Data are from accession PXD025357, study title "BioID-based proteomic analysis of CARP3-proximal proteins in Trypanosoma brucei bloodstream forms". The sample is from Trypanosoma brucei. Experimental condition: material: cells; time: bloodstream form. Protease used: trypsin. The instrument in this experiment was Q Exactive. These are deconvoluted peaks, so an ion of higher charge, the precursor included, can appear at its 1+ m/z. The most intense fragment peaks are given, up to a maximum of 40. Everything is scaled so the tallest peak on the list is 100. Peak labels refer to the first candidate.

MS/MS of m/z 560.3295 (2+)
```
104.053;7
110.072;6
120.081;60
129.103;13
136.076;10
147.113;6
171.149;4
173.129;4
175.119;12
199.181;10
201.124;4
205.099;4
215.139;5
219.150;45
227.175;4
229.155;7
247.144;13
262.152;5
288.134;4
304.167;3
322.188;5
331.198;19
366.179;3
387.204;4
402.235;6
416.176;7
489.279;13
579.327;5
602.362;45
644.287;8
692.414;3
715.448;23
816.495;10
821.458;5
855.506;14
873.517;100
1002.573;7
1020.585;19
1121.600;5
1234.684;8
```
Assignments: 175.119: y1, 262.152: y2, 489.279: y4, 602.362: y5, 715.448: y6, 816.495: y7, 873.517: y8, 1020.585: y9, 247.144: b2, 304.167: b3, 855.506: y8-18, 1002.573: y9-18, 387.204: b4-18, 219.150: a2, 173.129: int(IS-28), 199.181: int(IL-28), 201.124: int(IS), 205.099: int(FG), 215.139: int(TI), 227.175: int(IL), 120.081: immonium F
Top hit: VFGTILNISR
Confidence: 99%
Mods: none
Elemental formula: C51H86N14O14
Explained intensity: 76%
Bond coverage: 8 of 9
From protein: RNA-binding protein, putative (Tb06.4M18.1180, Q584Q1)
Organism: Trypanosoma brucei
Neutral mass: 1118.644 Da
Order not fixed by the main ion series: N7-I8